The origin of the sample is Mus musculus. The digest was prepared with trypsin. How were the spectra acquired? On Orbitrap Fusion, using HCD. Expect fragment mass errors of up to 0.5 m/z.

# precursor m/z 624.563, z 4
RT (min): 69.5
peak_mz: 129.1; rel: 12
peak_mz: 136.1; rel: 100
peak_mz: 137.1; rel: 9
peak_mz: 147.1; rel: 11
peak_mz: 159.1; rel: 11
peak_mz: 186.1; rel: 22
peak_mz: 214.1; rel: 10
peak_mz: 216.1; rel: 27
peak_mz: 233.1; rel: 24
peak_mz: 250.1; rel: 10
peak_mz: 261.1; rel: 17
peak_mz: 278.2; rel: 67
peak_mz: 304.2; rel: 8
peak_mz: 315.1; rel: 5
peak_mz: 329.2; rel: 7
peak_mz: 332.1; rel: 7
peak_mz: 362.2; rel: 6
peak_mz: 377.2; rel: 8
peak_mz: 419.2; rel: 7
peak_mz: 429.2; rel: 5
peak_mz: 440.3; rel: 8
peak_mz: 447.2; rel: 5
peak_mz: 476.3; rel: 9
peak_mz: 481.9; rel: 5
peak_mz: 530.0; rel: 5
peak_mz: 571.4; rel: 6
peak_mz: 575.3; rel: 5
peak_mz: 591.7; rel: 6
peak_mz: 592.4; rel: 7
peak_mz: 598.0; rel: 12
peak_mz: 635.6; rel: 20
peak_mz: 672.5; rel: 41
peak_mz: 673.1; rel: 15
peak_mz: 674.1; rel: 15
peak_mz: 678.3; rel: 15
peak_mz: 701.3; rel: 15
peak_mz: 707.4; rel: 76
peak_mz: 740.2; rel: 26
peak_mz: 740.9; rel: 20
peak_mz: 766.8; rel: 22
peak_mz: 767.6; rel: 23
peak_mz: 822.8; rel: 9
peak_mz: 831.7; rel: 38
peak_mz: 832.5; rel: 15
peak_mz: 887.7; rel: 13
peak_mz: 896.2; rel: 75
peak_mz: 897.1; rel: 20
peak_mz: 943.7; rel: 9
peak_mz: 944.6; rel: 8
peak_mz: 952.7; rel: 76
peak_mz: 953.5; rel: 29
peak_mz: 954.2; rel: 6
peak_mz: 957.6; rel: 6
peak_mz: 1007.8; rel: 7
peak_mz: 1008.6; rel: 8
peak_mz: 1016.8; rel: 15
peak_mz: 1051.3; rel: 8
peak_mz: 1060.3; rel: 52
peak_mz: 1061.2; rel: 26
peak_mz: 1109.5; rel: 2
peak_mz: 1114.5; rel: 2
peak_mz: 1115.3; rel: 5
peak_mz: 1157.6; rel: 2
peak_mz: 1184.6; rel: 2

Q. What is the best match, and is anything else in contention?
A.
1. YNVSQLEEWLRDKNLMNSGAK (confidence 99%)

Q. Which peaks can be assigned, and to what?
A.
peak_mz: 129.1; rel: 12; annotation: y1-H2O
peak_mz: 136.1; rel: 100; annotation: Imm-Y
peak_mz: 137.1; rel: 9; annotation: ?
peak_mz: 147.1; rel: 11; annotation: y1
peak_mz: 159.1; rel: 11; annotation: Imm-W
peak_mz: 186.1; rel: 22; annotation: ?
peak_mz: 214.1; rel: 10; annotation: ?
peak_mz: 216.1; rel: 27; annotation: ?
peak_mz: 233.1; rel: 24; annotation: ?
peak_mz: 250.1; rel: 10; annotation: a2
peak_mz: 261.1; rel: 17; annotation: b2-NH3
peak_mz: 278.2; rel: 67; annotation: b2
peak_mz: 304.2; rel: 8; annotation: y6 2+
peak_mz: 315.1; rel: 5; annotation: ?
peak_mz: 329.2; rel: 7; annotation: ?
peak_mz: 332.1; rel: 7; annotation: ?
peak_mz: 362.2; rel: 6; annotation: y4
peak_mz: 377.2; rel: 8; annotation: b3
peak_mz: 419.2; rel: 7; annotation: ?
peak_mz: 429.2; rel: 5; annotation: ?
peak_mz: 440.3; rel: 8; annotation: ?
peak_mz: 447.2; rel: 5; annotation: b4-NH3
peak_mz: 476.3; rel: 9; annotation: y5
peak_mz: 481.9; rel: 5; annotation: y9 2+
peak_mz: 530.0; rel: 5; annotation: ?
peak_mz: 571.4; rel: 6; annotation: ?
peak_mz: 575.3; rel: 5; annotation: ?
peak_mz: 591.7; rel: 6; annotation: ?
peak_mz: 592.4; rel: 7; annotation: b5
peak_mz: 598.0; rel: 12; annotation: y15 3+
peak_mz: 635.6; rel: 20; annotation: y16 3+
peak_mz: 672.5; rel: 41; annotation: ?
peak_mz: 673.1; rel: 15; annotation: ?
peak_mz: 674.1; rel: 15; annotation: ?
peak_mz: 678.3; rel: 15; annotation: y17 3+
peak_mz: 701.3; rel: 15; annotation: ?
peak_mz: 707.4; rel: 76; annotation: y18 3+
peak_mz: 740.2; rel: 26; annotation: y19 3+
peak_mz: 740.9; rel: 20; annotation: ?
peak_mz: 766.8; rel: 22; annotation: y13 2+
peak_mz: 767.6; rel: 23; annotation: b12 2+
peak_mz: 822.8; rel: 9; annotation: ?
peak_mz: 831.7; rel: 38; annotation: y14 2+ or b13 2+
peak_mz: 832.5; rel: 15; annotation: ?
peak_mz: 887.7; rel: 13; annotation: ?
peak_mz: 896.2; rel: 75; annotation: y15 2+
peak_mz: 897.1; rel: 20; annotation: ?
peak_mz: 943.7; rel: 9; annotation: y16-H2O 2+
peak_mz: 944.6; rel: 8; annotation: ?
peak_mz: 952.7; rel: 76; annotation: y16 2+
peak_mz: 953.5; rel: 29; annotation: ?
peak_mz: 954.2; rel: 6; annotation: ?
peak_mz: 957.6; rel: 6; annotation: ?
peak_mz: 1007.8; rel: 7; annotation: ?
peak_mz: 1008.6; rel: 8; annotation: ?
peak_mz: 1016.8; rel: 15; annotation: y17 2+
peak_mz: 1051.3; rel: 8; annotation: ?
peak_mz: 1060.3; rel: 52; annotation: y18 2+
peak_mz: 1061.2; rel: 26; annotation: ?
peak_mz: 1109.5; rel: 2; annotation: ?
peak_mz: 1114.5; rel: 2; annotation: ?
peak_mz: 1115.3; rel: 5; annotation: ?
peak_mz: 1157.6; rel: 2; annotation: y20-H2O 2+
peak_mz: 1184.6; rel: 2; annotation: ?

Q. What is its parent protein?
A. Unconventional myosin-Va (Myo5a, Q99104), residues 1719 to 1739.

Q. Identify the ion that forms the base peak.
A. The peak at m/z 136.1 is Imm-Y: the immonium ion of tyrosine.

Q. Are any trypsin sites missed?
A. 2, on the C-terminal side of R11 and K13.